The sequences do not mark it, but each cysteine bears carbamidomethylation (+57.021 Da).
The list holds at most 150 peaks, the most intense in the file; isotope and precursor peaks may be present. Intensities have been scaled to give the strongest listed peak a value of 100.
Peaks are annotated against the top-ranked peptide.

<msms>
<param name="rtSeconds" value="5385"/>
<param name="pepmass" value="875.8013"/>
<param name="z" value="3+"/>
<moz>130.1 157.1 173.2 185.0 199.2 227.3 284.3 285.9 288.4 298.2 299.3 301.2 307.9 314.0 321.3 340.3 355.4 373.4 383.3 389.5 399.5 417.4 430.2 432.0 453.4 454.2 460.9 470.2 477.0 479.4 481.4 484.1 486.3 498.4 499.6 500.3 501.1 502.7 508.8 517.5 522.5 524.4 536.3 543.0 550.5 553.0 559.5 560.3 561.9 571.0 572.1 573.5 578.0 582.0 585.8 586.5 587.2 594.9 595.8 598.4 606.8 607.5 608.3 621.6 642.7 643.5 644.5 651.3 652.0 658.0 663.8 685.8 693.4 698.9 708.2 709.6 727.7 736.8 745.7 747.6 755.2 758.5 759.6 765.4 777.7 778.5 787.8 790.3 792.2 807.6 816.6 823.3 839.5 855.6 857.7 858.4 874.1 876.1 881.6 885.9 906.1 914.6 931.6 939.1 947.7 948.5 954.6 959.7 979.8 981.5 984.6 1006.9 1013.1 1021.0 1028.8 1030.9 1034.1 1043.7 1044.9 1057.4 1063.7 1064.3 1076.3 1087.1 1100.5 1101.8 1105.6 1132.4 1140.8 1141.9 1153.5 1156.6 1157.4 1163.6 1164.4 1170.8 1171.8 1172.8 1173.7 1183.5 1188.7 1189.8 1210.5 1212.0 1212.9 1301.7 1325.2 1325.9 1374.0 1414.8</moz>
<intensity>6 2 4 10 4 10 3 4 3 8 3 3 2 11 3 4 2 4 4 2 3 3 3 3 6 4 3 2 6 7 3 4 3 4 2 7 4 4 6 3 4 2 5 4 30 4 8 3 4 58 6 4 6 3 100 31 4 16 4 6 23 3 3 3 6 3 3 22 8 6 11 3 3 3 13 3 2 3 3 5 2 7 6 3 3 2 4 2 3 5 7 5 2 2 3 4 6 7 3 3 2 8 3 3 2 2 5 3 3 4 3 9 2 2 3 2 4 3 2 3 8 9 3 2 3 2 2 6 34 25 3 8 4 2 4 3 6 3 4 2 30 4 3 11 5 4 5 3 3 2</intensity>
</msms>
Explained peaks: 373.4 -> y(3), 857.7 -> y(8), 914.6 -> y(9), 1043.7 -> y(10), 1140.8 -> y(11), 1212.0 -> y(12), 606.8 -> y(12) 2+, 1006.9 -> y(20) 2+, 185.0 -> b(2), 500.3 -> b(4), 816.6 -> b(7), 1188.7 -> b(11), 594.9 -> b(11) 2+, 1301.7 -> b(12), 651.3 -> b(12) 2+, 1414.8 -> b(13), 708.2 -> b(13) 2+, 586.5 -> a(5), 1044.9 -> y(10) iso1, 1141.9 -> y(11) iso1, 1189.8 -> b(11) iso1, 1212.9 -> y(12) iso1
Suggested sequence: SPEWNSDTVTAILAPEGVDAAKIIK [very strong]
Modifications: none
Chemical formula: C117H189N29O39
Calculated monoisotopic mass: 2624.3697 Da
Error: +4.7 ppm
Explained intensity: 29%
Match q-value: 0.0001
Observed mass: 2624.382 Da
Residues the ladder does not order: S1-P2, E3-W4, S6-D7, T8-A11, V18-K22, I23-K25

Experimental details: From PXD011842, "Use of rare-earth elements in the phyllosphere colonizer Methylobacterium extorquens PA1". The sample was sourced from Methylorubrum extorquens PA1. Recorded for this sample: strain: PA1; material: bacterial cells. Protein cleavage by trypsin. MS2 spectra: HCD, acquired on Orbitrap Fusion. Fragments were measured at unit resolution, so match them within 0.5 m/z.